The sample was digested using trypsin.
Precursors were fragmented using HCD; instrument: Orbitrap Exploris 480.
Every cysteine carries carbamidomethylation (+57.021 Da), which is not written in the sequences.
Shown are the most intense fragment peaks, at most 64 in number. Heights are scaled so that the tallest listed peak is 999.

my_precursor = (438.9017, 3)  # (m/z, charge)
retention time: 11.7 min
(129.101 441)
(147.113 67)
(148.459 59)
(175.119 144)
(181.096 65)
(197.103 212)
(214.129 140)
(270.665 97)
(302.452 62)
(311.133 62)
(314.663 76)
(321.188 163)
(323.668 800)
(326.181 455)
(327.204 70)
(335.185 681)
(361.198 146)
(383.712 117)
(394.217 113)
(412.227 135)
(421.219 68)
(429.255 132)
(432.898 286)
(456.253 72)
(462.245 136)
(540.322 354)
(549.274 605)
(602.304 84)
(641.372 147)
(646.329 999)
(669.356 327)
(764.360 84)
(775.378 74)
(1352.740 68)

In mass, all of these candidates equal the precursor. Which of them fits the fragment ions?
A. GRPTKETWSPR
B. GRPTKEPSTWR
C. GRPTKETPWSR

B

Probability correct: 0.99
Interpreted peaks:
175.119 → y1
197.103 → b2-NH3
214.129 → b2
270.665 → b5²⁺
314.663 → y5-H2O²⁺
323.668 → y5²⁺
326.181 → b6-H2O²⁺
327.204 → int PTK
335.185 → b6²⁺
361.198 → y2
383.712 → b7²⁺
394.217 → b4-H2O
412.227 → b4
432.898 → precursor-H2O³⁺
462.245 → y3
540.322 → b5
549.274 → y4
646.329 → y5
775.378 → y6